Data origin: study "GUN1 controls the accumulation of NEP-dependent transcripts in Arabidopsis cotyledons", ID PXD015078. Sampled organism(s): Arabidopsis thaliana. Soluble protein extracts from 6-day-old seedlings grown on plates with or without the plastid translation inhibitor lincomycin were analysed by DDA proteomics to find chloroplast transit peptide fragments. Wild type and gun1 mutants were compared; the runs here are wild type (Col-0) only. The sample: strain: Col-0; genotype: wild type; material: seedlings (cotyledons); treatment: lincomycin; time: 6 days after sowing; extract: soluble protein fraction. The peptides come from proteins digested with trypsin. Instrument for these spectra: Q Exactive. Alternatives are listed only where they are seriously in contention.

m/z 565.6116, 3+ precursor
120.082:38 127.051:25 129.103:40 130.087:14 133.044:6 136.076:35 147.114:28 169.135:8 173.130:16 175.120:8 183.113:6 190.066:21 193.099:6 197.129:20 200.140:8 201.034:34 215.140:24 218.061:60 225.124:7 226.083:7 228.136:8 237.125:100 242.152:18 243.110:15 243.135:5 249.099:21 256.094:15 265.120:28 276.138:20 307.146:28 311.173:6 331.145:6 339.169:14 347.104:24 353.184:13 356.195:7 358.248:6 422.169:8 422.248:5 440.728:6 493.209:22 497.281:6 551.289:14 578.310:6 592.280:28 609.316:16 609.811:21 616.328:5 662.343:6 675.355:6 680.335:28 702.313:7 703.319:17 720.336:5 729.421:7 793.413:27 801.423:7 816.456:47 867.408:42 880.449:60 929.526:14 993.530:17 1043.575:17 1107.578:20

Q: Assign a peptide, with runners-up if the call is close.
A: GC[+57.0215]ELQNLSLEEM[+15.9949]KK, 99%

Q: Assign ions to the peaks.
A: {"880.449": "y7", "218.061": "b2", "816.456": "y7-CH4SO", "129.103": "y1-H2O", "147.114": "y1", "680.335": "y5", "793.413": "y6", "347.104": "b3", "190.066": "a2", "609.811": "y10-NH3++", "1107.578": "y9", "1043.575": "y9-CH4SO", "993.530": "y8", "609.316": "y10-H2O++", "130.087": "y1-NH3", "551.289": "y4", "729.421": "y6-CH4SO", "356.195": "int LQN", "358.248": "y3-CH4SO", "133.044": "Imm-C(cam)", "440.728": "y7++", "422.248": "y3"}

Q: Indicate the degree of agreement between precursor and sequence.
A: Theoretical m/z 565.6078; mass error +6.8 ppm.

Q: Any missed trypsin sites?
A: The enzyme failed to cut after K13, giving a count of 1.

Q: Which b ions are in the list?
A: b2 and b3.

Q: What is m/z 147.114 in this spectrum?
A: The m/z 147.114 peak is y1, meaning the last residue (K), charge 1+.